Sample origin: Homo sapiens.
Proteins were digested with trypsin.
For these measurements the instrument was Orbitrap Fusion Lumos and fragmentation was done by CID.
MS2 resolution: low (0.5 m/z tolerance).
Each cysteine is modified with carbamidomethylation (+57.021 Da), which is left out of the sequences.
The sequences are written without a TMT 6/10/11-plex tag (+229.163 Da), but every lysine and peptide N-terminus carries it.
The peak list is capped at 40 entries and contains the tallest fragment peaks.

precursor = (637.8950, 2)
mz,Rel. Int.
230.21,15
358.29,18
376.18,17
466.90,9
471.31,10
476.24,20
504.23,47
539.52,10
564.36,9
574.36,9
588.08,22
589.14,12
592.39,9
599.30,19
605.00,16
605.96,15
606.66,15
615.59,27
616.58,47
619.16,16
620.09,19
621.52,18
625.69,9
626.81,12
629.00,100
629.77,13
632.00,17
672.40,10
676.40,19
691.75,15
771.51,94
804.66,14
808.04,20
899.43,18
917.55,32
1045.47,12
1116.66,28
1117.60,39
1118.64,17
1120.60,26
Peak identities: y1 +K = 376.18 | y4 +TQA = 676.40 | y6 +LQ = 917.55 | b2 +QL = 471.31 | b3 +Q = 599.30 | b6 +TQA = 899.43 | a4 = 672.40 | b1 or y1-H2O = 358.29 | precursor-H2O 2+ = 629.00
Sequence: QLQTQAK (prob. 90%)
Calculated mass: 1273.7760 Da; Explained intensity: 27%; Cleavages seen: 4 of 6; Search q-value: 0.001; Taxon: Homo sapiens; Measured neutral mass: 1273.775 Da; Order taken from the database: T4-A6